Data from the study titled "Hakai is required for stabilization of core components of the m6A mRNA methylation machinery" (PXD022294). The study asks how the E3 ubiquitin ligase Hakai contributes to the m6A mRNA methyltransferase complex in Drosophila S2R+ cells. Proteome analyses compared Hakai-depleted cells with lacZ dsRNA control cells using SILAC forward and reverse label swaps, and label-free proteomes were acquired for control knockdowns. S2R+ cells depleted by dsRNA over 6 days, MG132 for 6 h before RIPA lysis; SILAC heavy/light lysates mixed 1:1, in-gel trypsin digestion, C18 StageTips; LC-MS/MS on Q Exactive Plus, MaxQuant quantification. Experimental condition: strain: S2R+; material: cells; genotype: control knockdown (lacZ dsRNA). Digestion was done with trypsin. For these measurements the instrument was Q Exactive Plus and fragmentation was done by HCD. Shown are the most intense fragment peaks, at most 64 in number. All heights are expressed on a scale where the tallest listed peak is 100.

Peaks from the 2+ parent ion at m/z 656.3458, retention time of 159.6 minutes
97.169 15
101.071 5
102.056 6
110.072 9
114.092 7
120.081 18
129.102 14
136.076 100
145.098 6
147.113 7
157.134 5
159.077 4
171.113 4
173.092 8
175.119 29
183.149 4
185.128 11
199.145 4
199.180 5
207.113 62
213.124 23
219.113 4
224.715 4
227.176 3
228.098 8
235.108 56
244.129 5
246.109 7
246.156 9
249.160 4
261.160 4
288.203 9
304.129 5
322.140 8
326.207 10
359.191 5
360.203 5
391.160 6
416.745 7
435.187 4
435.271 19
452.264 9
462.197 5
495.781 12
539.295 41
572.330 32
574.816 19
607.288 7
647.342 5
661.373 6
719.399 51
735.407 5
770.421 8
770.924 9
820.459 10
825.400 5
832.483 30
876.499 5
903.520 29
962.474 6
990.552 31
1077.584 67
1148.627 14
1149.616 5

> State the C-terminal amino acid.
R = arginine.

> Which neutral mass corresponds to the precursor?
A neutral mass of 1310.677 Da follows from (m/z − 1.00728) × 2.

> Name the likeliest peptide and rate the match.
YASSALFHFLR
Match confidence: 99%

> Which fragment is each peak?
[(110.072, "imm(H)"), (120.081, "imm(F)"), (136.076, "imm(Y)"), (157.134, "int AL-CO"), (159.077, "int AS"), (175.119, "y1"), (185.128, "int AL"), (207.113, "a2"), (228.098, "int ASS-H2O"), (235.108, "b2"), (246.109, "int ASS"), (261.160, "int LF"), (288.203, "y2"), (304.129, "b3-H2O"), (322.140, "b3"), (359.191, "int SSAL"), (360.203, "y5++"), (391.160, "b4-H2O"), (416.745, "y6++"), (435.271, "y3"), (452.264, "y7++"), (462.197, "b5-H2O"), (495.781, "y8++"), (539.295, "y9++"), (572.330, "y4"), (574.816, "y10++"), (647.342, "prec-H2O++"), (719.399, "y5"), (832.483, "y6"), (903.520, "y7"), (990.552, "y8"), (1077.584, "y9"), (1148.627, "y10")]

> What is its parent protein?
Tubulin-specific chaperone D (Tbcd, Q9VQ78), residues 991 to 1001.